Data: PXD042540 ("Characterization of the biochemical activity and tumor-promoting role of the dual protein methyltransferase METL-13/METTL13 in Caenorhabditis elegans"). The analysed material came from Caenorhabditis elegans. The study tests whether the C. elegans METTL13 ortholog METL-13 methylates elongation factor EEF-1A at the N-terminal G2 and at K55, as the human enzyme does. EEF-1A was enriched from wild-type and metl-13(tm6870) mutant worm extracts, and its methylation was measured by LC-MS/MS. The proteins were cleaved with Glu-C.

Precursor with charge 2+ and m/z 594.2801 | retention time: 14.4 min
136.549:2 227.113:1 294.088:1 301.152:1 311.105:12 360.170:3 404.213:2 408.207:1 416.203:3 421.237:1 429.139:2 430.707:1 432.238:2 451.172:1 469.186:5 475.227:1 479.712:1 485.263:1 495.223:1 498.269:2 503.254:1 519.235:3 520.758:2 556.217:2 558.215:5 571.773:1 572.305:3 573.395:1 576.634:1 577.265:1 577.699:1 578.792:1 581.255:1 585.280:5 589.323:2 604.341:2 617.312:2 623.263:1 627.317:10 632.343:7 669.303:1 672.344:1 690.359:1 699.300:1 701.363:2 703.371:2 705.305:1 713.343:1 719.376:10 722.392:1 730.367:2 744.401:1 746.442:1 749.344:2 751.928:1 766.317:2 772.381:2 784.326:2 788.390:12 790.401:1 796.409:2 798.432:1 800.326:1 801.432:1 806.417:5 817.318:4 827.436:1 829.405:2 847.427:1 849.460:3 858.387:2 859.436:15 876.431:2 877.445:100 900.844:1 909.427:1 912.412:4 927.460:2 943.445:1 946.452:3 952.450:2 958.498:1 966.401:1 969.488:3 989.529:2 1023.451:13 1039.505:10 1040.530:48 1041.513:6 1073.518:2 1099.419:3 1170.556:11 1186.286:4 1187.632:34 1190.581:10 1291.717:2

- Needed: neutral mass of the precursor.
  Neutral mass = 2 × (m/z − 1.00728) = 1186.546 Da.

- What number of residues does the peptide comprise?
  Number of residues: 10.

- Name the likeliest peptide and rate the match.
  KFQDLSSAYE 0.99

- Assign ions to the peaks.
  430.707 -> b8-NH3^2+ | 469.186 -> y4 | 520.758 -> b9^2+ | 556.217 -> y5 | 585.280 -> prec-H2O^2+ | 632.343 -> b5 | 669.303 -> y6 | 701.363 -> b6-H2O | 719.376 -> b6 | 766.317 -> y7-H2O | 784.326 -> y7 | 788.390 -> b7-H2O | 806.417 -> b7 | 859.436 -> b8-H2O | 877.445 -> b8 | 912.412 -> y8

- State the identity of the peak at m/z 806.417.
  The signal at m/z 806.417 is annotated b7: the first 7 residues (KFQDLSS), charge 1+.

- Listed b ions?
  b5, b6, b7, b8 and b9.

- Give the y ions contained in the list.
  y4, y5, y6, y7 and y8.